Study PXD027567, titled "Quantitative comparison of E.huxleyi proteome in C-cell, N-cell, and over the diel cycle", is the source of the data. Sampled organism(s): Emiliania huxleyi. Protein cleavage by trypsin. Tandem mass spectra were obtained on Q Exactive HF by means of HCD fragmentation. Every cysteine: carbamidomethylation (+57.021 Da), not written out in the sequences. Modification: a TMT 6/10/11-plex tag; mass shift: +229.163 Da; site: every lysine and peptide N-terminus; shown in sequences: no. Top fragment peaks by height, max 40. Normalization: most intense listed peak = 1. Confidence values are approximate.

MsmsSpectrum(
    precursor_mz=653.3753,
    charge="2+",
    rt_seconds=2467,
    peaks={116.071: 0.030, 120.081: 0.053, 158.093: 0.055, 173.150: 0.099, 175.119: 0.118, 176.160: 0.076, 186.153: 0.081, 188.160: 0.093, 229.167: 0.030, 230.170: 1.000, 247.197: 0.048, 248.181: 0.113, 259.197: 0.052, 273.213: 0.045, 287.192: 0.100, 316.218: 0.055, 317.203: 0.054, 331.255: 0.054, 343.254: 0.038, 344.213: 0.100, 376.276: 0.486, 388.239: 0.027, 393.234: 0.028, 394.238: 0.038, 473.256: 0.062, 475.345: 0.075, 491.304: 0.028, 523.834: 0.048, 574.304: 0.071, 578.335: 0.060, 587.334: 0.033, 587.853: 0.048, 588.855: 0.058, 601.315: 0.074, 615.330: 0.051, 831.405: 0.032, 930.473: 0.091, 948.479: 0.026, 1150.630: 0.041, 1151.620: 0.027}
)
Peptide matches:
1. GGPSSLSDK 99%
Mods: only the fixed ones | Share of listed intensity explained: 57% | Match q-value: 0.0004 | Stretches of unproven order: P3-S5
Ions assigned: tag ion (230.17), a1 (259.20), b1 (287.19), a2 (316.22), b2 (344.21), y1 (376.28), y7-NH3^2+ (473.26), y2 (491.30), y3 (578.34), a5 (587.33), b5 (615.33), b8 (930.47)